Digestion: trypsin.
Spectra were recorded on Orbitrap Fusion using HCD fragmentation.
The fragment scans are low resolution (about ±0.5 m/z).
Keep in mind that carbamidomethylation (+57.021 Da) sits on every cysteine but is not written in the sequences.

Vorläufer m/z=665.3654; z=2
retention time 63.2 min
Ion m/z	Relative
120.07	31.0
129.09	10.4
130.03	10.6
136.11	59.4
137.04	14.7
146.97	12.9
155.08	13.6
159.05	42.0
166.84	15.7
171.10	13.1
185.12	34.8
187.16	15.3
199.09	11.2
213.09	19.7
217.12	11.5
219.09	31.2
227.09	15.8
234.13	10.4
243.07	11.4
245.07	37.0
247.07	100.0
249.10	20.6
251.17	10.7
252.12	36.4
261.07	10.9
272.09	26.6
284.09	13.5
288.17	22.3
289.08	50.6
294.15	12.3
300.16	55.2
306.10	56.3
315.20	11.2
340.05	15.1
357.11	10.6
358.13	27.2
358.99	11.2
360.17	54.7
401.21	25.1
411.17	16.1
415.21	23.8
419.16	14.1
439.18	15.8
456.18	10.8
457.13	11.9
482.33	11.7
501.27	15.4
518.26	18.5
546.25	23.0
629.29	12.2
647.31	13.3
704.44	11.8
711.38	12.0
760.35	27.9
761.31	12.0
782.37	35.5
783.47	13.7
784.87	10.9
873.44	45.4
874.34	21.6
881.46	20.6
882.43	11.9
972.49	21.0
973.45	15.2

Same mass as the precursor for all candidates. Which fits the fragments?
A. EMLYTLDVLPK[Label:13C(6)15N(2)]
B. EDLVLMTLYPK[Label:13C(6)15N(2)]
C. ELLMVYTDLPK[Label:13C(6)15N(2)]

Chosen: B (EDLVLMTLYPK[Label:13C(6)15N(2)]).

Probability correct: 0.99
Fragment annotation:
136.11  immonium Y
155.08  y1
217.12  a2
227.09  b2-H2O
234.13  y2-H2O
245.07  b2
252.12  y2
315.20  y5^2+
340.05  b3-H2O
358.13  b3
415.21  y3
439.18  b4-H2O
457.13  b4
629.29  y5
760.35  y6
761.31  y6 M+1
873.44  y7
874.34  y7 M+1
972.49  y8
973.45  y8 M+1